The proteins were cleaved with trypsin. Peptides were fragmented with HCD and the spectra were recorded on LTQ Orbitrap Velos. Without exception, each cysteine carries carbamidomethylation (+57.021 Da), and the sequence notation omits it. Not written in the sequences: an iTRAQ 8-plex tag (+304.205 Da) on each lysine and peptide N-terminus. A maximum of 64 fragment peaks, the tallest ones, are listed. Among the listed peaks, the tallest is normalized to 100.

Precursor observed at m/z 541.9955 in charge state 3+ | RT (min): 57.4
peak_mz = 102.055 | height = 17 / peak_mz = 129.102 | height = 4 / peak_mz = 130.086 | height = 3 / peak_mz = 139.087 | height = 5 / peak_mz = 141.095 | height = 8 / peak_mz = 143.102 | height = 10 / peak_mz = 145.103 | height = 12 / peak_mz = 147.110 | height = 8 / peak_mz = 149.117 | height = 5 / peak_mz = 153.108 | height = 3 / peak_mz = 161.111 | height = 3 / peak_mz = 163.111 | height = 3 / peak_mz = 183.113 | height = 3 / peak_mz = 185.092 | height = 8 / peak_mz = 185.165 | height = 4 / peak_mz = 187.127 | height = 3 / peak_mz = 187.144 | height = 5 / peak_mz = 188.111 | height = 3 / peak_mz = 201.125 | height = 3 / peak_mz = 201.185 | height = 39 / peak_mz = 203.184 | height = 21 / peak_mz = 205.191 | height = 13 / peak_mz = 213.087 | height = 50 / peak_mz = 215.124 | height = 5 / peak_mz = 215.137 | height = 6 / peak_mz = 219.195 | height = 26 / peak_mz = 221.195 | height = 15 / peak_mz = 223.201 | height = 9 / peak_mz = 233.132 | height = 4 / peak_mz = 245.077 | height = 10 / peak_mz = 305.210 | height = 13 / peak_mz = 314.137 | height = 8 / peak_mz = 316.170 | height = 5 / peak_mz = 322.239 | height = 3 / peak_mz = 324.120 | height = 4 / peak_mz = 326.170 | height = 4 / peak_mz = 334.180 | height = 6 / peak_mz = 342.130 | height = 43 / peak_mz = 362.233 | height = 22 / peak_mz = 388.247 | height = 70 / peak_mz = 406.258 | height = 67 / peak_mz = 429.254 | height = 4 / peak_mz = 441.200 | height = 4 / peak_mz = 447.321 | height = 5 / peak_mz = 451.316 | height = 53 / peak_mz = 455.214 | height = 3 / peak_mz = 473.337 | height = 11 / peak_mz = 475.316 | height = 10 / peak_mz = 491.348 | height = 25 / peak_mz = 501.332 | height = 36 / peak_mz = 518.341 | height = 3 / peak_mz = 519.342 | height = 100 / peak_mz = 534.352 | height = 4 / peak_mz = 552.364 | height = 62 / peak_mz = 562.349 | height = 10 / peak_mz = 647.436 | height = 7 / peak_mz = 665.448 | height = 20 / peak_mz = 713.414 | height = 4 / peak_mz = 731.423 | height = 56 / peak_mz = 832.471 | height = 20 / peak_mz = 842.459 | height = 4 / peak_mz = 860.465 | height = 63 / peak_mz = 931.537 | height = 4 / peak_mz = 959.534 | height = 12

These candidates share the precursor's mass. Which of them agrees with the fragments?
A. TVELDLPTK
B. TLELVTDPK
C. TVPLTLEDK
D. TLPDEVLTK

Best fit: D

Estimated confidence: very high, 99%
Interpreted peaks: 102.06 = imm(E), 185.09 = int. PD-28, 187.14 = int. LT-28, 213.09 = int. PD, 215.14 = int. LT, 245.08 = int. DE, 305.21 = cleaved tag, 324.12 = int. PDE-18, 326.17 = int. LPD, 342.13 = int. PDE, 406.26 = b1, 441.20 = int. PDEV, 451.32 = y1, 455.21 = int. LPDE, 491.35 = a2, 501.33 = b2-18, 519.34 = b2, 534.35 = y2-18, 552.36 = y2, 647.44 = y3-18, 665.45 = y3, 713.41 = b4-18, 731.42 = b4, 832.47 = a5, 842.46 = b5-18, 860.47 = b5, 931.54 = a6, 959.53 = b6